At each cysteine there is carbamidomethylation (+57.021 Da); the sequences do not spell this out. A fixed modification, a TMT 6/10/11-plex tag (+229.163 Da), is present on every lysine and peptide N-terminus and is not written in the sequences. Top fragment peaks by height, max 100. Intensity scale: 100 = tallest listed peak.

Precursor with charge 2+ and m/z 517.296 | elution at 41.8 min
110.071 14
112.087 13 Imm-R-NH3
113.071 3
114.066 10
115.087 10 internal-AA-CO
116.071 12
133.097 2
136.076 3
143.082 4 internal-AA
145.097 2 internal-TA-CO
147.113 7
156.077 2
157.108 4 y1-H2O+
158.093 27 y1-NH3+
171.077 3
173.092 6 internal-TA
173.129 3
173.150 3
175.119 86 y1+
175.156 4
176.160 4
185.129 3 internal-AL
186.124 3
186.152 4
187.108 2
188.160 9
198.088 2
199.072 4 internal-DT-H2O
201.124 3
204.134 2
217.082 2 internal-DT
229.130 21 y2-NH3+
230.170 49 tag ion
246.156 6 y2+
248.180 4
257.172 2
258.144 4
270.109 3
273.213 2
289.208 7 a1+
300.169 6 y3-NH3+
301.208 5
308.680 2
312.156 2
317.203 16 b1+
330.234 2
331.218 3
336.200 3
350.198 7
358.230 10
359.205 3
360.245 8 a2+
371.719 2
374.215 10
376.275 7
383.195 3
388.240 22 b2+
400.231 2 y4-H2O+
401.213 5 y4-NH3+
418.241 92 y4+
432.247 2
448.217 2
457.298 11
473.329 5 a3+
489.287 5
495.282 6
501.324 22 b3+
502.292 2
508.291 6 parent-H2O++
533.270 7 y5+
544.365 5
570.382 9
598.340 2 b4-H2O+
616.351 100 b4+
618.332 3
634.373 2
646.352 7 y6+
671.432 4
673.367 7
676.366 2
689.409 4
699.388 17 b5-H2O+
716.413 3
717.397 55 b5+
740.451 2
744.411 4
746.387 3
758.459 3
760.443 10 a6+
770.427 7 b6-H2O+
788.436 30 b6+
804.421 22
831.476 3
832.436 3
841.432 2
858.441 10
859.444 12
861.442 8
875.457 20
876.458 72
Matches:
1. SALDTAAR: confident
Modifications: only the fixed ones; Backbone bonds with an ion: 7 of 7; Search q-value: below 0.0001; Protein: Protein FAM3C (FAM3C, Q92520); Position in protein: 42-49; Taxon: Homo sapiens; Neutral mass: 1032.577 Da; Order not shown by the fragments: none

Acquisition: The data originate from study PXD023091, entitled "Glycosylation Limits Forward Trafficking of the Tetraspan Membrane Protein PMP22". The sample was obtained from Homo sapiens. The sample: strain: HEK293; material: cell lysate; treatment: anti-myc co-immunoprecipitation (PMP22 bait); extract: anti-myc immunoprecipitate; method: TMT 6-plex, MudPIT LC-MS/MS. Proteins were subjected to digestion with trypsin. Ion dissociation was performed by HCD.